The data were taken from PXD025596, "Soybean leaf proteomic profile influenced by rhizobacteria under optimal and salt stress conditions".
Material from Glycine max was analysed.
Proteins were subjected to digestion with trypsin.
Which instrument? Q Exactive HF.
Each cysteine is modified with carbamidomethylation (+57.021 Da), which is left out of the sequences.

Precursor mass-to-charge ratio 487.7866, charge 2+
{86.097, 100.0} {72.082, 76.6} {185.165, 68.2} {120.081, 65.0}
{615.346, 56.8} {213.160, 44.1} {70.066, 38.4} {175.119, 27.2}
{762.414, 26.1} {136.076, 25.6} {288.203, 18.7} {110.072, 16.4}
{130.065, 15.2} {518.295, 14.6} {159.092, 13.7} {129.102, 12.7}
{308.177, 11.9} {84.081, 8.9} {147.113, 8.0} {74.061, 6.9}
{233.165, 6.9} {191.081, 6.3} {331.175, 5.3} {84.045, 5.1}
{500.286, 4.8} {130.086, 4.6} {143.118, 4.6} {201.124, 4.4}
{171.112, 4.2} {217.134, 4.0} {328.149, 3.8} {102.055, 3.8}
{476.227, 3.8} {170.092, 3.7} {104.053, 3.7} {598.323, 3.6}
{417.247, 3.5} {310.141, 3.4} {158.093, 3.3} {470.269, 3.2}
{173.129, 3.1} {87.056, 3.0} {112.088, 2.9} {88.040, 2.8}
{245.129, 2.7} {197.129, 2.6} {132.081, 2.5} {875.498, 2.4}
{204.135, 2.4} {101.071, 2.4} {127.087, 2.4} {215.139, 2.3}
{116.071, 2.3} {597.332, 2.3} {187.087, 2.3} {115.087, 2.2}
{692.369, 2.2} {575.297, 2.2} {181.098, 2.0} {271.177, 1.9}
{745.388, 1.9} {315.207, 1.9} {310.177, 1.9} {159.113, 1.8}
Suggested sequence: VLFPTELR
Reliability: 0.99
Mods: none
Elemental formula: C46H75N11O12
Theoretical neutral mass: 973.5597 Da
Share of listed intensity explained: 76%
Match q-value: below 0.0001
Observed mass: 973.559 Da
Order not shown by the fragments: none
What each peak is:
- 175.119: y1
- 288.203: y2
- 417.247: y3
- 518.295: y4
- 615.346: y5
- 308.177: y5(2+)
- 762.414: y6
- 875.498: y7
- 213.160: b2
- 158.093: y1-17
- 271.177: y2-17
- 500.286: y4-18
- 597.332: y5-18
- 598.323: y5-17
- 745.388: y6-17
- 185.165: a2
- 217.134: int. FP-28
- 245.129: int. FP
- 310.141: int. PTE-18
- 328.149: int. PTE
- 70.066: imm. P
- 72.082: imm. V
- 74.061: imm. T
- 84.045: imm. E-18
- 86.097: imm. L/I
- 102.055: imm. E
- 112.088: imm. R-17
- 120.081: imm. F